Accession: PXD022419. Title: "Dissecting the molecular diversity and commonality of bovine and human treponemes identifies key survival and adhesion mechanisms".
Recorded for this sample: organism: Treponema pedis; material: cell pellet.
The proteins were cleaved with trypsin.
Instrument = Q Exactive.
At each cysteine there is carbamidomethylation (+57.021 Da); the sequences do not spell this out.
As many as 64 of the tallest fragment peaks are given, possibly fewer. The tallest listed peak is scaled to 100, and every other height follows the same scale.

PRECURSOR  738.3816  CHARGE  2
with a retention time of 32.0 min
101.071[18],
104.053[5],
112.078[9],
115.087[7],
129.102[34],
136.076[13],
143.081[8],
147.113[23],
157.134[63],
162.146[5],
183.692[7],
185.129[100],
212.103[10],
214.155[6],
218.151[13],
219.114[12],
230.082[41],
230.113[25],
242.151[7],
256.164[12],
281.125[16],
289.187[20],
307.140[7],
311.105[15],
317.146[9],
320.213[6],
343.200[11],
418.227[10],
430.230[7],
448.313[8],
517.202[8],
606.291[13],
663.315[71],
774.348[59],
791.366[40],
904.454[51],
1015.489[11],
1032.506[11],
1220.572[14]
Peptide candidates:
#1 IAASTQLQGGMEAAK, 99%
Modified residues: none | Formula: C61H106N18O22S | Monoisotopic mass: 1474.7450 Da | Intensity explained: 82% | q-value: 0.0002 | Residues whose order the peaks leave open: I1-A2, G10-M11
Ions assigned: b2 (185.129), y7 (663.315), a2 (157.134), y8-NH3 (774.348), y9 (904.454), y8 (791.366), y1-H2O (129.102), int(TQ) (230.113), y1 (147.113), y3 (289.187), immonium Q (101.071), y12 (1220.572), y6 (606.291), y2 (218.151), b3 (256.164), y10 (1032.506), b4 (343.200), y10-NH3 (1015.489), y4 (418.227), int(TQ-H2O) (212.103), int(STQ) (317.146), int(AA) (143.081), int(STQL) (430.230), int(QL) (242.151), int(AA-CO) (115.087), int(QL-CO) (214.155), immonium M (104.053)